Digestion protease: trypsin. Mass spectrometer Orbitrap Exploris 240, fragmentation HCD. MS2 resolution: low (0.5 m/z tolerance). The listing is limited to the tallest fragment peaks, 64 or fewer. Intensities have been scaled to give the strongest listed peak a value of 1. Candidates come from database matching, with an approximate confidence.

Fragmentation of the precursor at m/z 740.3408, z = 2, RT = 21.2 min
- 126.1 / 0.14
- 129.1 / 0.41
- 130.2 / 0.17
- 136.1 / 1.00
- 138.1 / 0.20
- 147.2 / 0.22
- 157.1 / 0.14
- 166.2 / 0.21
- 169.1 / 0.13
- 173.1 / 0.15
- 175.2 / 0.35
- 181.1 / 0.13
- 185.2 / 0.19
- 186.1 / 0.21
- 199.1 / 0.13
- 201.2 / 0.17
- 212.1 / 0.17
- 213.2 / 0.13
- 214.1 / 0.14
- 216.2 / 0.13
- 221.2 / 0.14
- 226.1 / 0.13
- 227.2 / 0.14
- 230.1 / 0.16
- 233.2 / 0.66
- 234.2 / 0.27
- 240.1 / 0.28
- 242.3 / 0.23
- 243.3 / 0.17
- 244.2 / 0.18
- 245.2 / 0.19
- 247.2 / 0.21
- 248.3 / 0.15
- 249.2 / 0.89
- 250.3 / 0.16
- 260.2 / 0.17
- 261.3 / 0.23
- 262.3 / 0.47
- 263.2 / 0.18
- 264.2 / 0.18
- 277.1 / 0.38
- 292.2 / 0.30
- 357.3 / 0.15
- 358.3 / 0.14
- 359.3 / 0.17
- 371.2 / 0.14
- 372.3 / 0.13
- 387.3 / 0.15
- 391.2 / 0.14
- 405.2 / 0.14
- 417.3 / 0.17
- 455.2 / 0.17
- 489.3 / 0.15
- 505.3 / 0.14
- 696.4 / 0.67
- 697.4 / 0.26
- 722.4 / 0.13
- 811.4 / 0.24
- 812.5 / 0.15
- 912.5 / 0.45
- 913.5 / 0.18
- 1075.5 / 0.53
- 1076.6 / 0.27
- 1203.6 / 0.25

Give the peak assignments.
y1 175.2; y2 262.3; y3 391.2; y6 696.4; y7 811.4; y8 912.5; y9 1075.5; y10 1203.6; b2 277.1; b3 405.2; y1-H2O 157.1; y2-H2O 244.2; y2-NH3 245.2; b3-H2O 387.3; a2 249.2; imm. Y 136.1; y6 13C 697.4; y7 13C 812.5; y8 13C 913.5; y9 13C 1076.6

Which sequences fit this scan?
  LYQYTDGTFESR, probability 99%

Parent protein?
small monomeric GTPase (411260, A0A7M7R6V5), residues 23 to 34.

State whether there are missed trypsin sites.
Count: 0.